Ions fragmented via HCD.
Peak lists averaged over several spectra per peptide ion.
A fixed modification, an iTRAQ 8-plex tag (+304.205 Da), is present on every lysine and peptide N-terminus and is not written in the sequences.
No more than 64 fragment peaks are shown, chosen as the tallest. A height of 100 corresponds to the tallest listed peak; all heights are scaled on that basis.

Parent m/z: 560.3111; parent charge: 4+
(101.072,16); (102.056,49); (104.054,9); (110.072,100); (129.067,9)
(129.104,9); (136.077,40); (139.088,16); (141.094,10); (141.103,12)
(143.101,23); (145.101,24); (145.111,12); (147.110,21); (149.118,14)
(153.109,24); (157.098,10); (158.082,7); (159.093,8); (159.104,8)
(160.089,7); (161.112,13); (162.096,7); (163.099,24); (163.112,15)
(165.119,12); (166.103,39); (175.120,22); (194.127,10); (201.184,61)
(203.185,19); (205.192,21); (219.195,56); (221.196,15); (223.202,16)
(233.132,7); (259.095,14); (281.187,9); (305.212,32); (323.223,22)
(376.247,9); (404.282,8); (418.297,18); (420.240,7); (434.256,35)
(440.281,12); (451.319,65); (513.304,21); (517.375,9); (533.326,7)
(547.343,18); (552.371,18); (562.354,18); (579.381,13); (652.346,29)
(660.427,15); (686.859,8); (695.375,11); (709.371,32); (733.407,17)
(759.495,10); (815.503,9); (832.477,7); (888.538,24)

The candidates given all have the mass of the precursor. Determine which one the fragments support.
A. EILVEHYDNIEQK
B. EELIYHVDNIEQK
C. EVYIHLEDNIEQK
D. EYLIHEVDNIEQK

The answer is A, EILVEHYDNIEQK. b and y ions matched in the spectrum: 10 for A, 5 for B, 6 for C and 5 for D.

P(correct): 99%
Matched peaks: immonium Q = 101.07, immonium E = 102.06, immonium H = 110.07, immonium Y = 136.08, intact tag = 305.21, b1 = 434.26, y1 = 451.32, b6++ = 513.30, b2 = 547.34, y2-NH3 = 562.35, y2 = 579.38, b8++ = 652.35, b3 = 660.43, b9++ = 709.37, b4 = 759.50, b5 = 888.54